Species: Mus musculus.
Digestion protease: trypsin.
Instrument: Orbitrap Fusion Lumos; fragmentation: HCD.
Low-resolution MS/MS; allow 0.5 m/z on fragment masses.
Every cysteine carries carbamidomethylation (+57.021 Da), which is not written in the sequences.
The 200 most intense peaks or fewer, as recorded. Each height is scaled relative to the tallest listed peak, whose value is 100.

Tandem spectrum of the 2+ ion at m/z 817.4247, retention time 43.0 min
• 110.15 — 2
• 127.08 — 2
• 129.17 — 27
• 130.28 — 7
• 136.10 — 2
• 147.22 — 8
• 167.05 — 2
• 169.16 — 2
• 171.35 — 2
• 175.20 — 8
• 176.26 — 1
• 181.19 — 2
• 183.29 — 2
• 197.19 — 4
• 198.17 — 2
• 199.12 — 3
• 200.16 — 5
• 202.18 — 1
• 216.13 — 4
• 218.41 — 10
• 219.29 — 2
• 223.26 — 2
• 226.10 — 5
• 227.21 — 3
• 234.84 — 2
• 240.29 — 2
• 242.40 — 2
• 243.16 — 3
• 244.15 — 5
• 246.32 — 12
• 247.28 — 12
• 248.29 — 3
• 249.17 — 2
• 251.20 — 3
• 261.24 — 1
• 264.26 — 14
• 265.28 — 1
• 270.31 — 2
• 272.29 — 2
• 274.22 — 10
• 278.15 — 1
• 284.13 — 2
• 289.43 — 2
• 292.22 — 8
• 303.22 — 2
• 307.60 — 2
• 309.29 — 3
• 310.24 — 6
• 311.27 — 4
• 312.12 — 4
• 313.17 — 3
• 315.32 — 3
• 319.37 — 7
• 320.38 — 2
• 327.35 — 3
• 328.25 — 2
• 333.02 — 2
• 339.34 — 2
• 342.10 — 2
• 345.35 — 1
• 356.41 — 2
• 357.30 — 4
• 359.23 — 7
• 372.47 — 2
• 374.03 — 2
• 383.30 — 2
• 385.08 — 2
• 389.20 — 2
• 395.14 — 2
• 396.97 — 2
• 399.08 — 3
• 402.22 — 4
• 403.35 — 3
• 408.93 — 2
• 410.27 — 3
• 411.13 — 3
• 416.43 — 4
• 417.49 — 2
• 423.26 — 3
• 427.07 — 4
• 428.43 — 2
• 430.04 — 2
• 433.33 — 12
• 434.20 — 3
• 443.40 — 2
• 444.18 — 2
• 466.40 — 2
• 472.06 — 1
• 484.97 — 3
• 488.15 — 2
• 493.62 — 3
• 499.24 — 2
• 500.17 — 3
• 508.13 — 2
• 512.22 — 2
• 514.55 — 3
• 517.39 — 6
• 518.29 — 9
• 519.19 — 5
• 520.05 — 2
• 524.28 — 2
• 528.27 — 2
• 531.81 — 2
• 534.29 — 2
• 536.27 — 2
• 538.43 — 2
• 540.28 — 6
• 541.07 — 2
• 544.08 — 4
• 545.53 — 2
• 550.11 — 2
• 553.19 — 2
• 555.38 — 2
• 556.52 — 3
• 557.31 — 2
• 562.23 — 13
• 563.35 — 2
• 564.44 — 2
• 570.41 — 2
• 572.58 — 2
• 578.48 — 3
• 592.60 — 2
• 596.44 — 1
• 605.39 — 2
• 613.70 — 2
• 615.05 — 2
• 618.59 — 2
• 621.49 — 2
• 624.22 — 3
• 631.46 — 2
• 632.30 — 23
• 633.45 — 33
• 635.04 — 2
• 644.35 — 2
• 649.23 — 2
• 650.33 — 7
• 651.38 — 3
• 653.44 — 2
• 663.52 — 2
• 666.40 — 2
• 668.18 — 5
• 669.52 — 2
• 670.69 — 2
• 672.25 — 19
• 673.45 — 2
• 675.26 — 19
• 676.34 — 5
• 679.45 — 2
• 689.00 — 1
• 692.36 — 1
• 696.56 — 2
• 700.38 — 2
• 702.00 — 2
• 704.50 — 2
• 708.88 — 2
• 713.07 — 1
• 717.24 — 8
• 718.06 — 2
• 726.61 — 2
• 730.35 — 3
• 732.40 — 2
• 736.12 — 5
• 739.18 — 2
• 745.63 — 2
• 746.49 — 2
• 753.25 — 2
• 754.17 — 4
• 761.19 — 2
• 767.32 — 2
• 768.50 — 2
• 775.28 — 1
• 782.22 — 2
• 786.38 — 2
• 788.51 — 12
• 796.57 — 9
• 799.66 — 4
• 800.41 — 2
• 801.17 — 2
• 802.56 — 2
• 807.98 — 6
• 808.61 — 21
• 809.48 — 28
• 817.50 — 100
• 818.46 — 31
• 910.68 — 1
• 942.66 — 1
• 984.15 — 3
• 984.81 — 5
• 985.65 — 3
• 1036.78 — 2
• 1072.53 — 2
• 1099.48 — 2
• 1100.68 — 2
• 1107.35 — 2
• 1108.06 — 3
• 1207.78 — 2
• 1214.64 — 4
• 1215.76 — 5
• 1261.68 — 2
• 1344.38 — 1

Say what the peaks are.
147.22 y1 +K | 319.37 y3 +TA | 433.33 y4 +N | 562.23 y5 +E | 675.26 y6 +L | 788.51 y7 +I | 1214.64 y11 | 672.25 y12^2+ +K | 292.22 b2 +QY | 650.33 b5 +KDD | 129.17 y1-H2O | 200.16 y2-H2O | 274.22 b2-H2O | 402.22 b3-H2O | 517.39 b4-H2O | 518.29 b4-NH3 | 632.30 b5-H2O | 730.35 b6-NH3 | 264.26 a2 | 808.61 precursor-H2O^2+ | 136.10 Y immonium | 434.20 y4 iso1 | 563.35 y5 iso1 | 651.38 b5 iso1 | 676.34 y6 iso1

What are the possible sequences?
QYKDDPVILENTAK (99%)

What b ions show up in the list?
b2 and b5.

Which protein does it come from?
ABPA20 (Scgb1b20, E9PWZ2), residues 50 to 63 (other genes whose proteins hold it: 2).